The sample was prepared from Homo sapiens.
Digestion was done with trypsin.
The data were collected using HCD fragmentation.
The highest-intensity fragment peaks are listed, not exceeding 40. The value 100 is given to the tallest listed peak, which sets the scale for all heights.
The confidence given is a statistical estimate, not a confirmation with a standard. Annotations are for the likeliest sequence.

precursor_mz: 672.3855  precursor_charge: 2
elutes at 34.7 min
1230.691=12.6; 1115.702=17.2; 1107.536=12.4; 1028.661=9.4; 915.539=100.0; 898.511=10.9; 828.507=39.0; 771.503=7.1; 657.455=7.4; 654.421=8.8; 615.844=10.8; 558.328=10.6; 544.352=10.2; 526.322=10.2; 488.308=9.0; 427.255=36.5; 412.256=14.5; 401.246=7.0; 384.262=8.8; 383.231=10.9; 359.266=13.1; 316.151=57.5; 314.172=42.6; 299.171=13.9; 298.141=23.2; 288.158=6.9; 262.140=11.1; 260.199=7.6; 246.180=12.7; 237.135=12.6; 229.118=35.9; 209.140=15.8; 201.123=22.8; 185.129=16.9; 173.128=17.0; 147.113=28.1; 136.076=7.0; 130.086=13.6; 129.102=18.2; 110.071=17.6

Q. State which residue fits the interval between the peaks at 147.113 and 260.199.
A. It works out to 113.086, which fits leucine or isoleucine (L/I) (residue mass 113.084).

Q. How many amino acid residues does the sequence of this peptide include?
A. Number of residues: 12.

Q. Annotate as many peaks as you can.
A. 129.102 y1-H2O, 130.086 y1-NH3, 147.113 y1, 201.123 a2, 229.118 b2, 260.199 y2, 288.158 a3, 298.141 b3-H2O, 316.151 b3, 544.352 y4, 558.328 y10++, 615.844 y11++, 828.507 y7, 898.511 y8-NH3, 915.539 y8, 1230.691 y11

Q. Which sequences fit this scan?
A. LDSISGNLQRIK
How sure: 99%
Could also be: none found

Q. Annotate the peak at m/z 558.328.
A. The ion observed at m/z 558.328 is y10++. It represents the last 10 residues (SISGNLQRIK), charge 2+.